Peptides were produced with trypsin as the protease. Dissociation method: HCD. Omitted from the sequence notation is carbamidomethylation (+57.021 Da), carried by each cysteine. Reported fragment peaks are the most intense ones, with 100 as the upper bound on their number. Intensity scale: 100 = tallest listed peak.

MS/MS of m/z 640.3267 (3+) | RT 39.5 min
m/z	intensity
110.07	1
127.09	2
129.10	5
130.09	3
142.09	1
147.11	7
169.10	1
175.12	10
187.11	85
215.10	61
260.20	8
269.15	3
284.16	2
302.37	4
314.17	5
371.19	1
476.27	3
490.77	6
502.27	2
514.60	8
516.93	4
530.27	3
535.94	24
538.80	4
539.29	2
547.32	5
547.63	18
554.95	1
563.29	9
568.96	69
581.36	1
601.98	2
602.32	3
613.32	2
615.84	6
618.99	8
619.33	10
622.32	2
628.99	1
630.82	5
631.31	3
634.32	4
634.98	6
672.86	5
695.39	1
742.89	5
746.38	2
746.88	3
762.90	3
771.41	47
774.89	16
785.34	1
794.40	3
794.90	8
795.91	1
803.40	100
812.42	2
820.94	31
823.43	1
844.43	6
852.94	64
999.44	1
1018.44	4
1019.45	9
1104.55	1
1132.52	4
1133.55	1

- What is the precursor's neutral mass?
  From (m/z − 1.00728) × 3 we get 1917.958 Da.

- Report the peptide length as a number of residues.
  Residues: 17.

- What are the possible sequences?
  1. DVVGGM(+15.99)NHLRENGIVHR (confident, 99%)

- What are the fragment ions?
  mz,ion
110.07,immonium H
175.12,y1
187.11,a2
215.10,b2
314.17,b3
371.19,b4
490.77,y8++
535.94,y14+++
547.32,y9++
568.96,y15+++
581.36,y5
601.98,y16+++
602.32,y16+++ isotope
615.84,y10++
618.99,precursor-CH4SO+++
619.33,precursor-CH4SO+++ isotope
634.32,precursor-H2O+++
672.86,y11++
695.39,y6
742.89,y13-CH4SO++
746.38,y12++
771.41,y14-CH4SO++
774.89,y13++
794.40,y14-H2O++
794.90,y14-NH3++
803.40,y14++
820.94,y15-CH4SO++
844.43,y15-NH3++
852.94,y15++